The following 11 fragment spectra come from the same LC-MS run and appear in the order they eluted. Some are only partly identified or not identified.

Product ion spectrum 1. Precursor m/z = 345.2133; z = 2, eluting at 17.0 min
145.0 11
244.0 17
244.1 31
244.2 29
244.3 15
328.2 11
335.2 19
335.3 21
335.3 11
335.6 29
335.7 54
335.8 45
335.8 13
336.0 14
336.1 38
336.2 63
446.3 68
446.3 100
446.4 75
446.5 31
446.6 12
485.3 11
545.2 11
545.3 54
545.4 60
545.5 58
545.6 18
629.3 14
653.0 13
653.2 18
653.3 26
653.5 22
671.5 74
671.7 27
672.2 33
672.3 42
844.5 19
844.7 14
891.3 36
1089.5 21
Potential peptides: unknown
Neutral mass: 688.412 Da

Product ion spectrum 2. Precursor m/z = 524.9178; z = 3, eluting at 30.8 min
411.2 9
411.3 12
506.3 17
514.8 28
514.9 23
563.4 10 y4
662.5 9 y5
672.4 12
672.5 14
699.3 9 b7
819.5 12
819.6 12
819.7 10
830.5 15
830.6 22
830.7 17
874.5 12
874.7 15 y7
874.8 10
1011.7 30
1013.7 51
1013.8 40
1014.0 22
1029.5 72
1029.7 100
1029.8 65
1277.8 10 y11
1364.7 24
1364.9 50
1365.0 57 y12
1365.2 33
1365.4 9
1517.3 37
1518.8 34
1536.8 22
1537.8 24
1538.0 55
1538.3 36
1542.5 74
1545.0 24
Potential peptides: {"AHSSSDNPDVYRPK": "tentative, 55%", "anything else": "tentative, 45%"}
Neutral mass: 1571.732 Da

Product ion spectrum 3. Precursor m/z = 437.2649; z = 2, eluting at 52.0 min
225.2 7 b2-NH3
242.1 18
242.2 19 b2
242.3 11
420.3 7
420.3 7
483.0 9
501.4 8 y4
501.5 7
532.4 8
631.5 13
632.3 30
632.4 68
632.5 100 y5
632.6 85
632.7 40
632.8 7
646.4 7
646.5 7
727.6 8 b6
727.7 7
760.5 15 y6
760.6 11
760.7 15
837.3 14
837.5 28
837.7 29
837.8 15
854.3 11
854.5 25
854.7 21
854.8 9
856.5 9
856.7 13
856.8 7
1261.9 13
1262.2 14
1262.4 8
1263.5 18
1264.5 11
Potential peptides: {"IQMLIQK": "fair, 75%", "anything else": "speculative, 25%"}
Neutral mass: 872.515 Da

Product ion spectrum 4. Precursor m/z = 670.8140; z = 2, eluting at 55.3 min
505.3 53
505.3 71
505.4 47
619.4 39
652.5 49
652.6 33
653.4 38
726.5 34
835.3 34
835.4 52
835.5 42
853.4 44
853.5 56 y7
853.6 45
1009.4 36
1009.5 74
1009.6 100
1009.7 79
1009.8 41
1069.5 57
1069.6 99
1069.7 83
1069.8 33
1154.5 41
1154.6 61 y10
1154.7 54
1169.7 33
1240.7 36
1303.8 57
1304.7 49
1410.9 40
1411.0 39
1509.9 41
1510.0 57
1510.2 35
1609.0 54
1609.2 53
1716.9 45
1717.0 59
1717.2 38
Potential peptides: {"VSDGEDLN(+0.98)SIYK": "speculative, 35%", "anything else": "fair, 65%"}
Neutral mass: 1339.613 Da

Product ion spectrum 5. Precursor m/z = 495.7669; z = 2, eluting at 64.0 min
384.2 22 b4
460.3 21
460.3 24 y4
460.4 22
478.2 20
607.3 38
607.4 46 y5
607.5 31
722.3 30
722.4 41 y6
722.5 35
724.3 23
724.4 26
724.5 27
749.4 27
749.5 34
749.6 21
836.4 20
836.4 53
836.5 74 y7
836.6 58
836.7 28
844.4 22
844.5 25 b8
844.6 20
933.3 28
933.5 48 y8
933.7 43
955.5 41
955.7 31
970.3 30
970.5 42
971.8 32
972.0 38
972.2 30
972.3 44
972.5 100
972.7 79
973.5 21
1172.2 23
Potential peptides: {"GPNDFSLLK": "good, 90%"}
PTMs: none | Precursor error: +1.1 ppm | Protein: HAD hydrolase, IIB family protein (TS59_0073, A0AAE2JT41) | Neutral mass: 989.519 Da | Peptide ends: one end was not made by the enzyme | Order not shown by the fragments: S6-L8

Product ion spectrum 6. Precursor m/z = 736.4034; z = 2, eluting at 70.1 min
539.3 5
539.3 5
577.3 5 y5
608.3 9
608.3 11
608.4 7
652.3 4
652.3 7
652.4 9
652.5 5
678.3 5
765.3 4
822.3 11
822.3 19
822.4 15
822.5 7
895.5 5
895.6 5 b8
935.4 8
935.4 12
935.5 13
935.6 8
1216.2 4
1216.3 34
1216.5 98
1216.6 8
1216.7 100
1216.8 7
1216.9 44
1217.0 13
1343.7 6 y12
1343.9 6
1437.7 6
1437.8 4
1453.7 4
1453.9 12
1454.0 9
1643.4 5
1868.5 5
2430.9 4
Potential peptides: {"KPVDQIVDTLTDK": "speculative, 35%", "anything else": "fair, 65%"}
Neutral mass: 1470.792 Da

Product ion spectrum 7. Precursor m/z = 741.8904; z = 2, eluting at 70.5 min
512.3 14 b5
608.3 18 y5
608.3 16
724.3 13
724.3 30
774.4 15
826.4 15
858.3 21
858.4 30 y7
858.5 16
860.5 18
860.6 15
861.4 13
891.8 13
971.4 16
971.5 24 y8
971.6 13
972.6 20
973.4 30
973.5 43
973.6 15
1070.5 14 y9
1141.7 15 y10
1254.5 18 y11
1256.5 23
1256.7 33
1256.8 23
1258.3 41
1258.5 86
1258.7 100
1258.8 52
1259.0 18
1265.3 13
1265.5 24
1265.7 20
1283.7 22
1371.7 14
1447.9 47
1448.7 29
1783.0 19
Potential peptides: {"NNLAVISYGNVYR": "fair, 80%", "anything else": "speculative, 20%"}
Neutral mass: 1481.766 Da

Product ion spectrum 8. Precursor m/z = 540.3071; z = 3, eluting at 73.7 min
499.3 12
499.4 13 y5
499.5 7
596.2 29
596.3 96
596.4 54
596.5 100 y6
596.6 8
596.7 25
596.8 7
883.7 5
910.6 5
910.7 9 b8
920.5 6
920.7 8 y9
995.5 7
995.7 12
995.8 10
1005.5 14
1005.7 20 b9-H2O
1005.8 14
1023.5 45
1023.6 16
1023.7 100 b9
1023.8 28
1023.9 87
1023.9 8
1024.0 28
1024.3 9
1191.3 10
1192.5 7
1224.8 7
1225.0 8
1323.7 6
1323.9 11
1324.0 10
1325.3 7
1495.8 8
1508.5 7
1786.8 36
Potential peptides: {"VIHYSVPNIPGAVPR": "tentative, 50%", "anything else": "tentative, 50%"}
Neutral mass: 1617.899 Da

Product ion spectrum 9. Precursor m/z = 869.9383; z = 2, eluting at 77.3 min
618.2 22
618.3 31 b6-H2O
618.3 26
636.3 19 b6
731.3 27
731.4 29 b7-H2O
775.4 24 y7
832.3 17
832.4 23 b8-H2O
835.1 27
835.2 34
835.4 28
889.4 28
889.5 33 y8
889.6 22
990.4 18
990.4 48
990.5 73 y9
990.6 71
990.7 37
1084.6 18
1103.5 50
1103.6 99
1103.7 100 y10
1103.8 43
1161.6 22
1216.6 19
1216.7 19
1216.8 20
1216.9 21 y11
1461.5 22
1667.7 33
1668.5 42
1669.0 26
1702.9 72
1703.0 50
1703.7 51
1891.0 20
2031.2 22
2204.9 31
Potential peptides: {"GTGC(+57.02)FILTNTGEEIVK": "good, 90%"}
PTMs: carbamidomethylation on C4 | Precursor error: +0.8 ppm | Protein: Glycerol kinase (glpK, Q6MTY7) | Neutral mass: 1737.862 Da | Peptide ends: one end was not made by the enzyme | Order not shown by the fragments: G1-F5, T10-K16

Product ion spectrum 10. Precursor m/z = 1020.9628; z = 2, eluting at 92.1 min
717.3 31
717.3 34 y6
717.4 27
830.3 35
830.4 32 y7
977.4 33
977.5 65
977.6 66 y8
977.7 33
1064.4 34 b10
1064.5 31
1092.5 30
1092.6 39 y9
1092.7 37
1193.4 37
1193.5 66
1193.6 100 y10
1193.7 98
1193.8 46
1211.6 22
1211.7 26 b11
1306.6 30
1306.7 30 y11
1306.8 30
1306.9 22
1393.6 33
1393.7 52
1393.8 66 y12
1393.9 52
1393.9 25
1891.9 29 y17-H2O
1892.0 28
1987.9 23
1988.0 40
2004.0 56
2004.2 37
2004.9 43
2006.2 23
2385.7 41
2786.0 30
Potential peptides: {"MN(+0.98)GTNESLTDFLNQVDNK": "fair, 75%", "MNGTN(+0.98)ESLTDFLNQVDNK": "speculative, 10%", "anything else": "speculative, 15%"}
Localization is not certain.
Protein: Triosephosphate isomerase (tpiA, Q6MSF2) | Neutral mass: 2039.911 Da

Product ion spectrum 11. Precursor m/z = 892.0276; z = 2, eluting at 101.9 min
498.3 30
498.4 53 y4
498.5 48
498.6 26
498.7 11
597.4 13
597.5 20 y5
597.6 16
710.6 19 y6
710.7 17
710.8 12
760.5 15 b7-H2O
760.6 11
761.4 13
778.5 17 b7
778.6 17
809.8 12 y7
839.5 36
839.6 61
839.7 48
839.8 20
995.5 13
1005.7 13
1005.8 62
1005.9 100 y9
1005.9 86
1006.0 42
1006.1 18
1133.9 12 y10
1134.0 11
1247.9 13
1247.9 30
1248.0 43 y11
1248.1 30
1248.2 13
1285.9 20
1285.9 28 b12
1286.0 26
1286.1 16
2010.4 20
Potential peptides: {"TGYTINQPVVLVPILR": "good, 90%"}
PTMs: none | Precursor error: +0.2 ppm | Protein: Uracil phosphoribosyltransferase (upp, Q6MS86) | Neutral mass: 1782.041 Da | Peptide ends: one end was not made by the enzyme | Order not shown by the fragments: T1-I5, P8-V9, P13-R16

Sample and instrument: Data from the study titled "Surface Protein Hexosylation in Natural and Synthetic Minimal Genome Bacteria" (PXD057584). Organisms in this study: Mycoplasmoides genitalium G37 and Mycoplasma mycoides subsp. capri str. GM12. The peptides result from digestion with trypsin. The mass spectrometer used for acquisition was LTQ Orbitrap Velos Pro. Fragment m/z values are accurate only to about 0.5.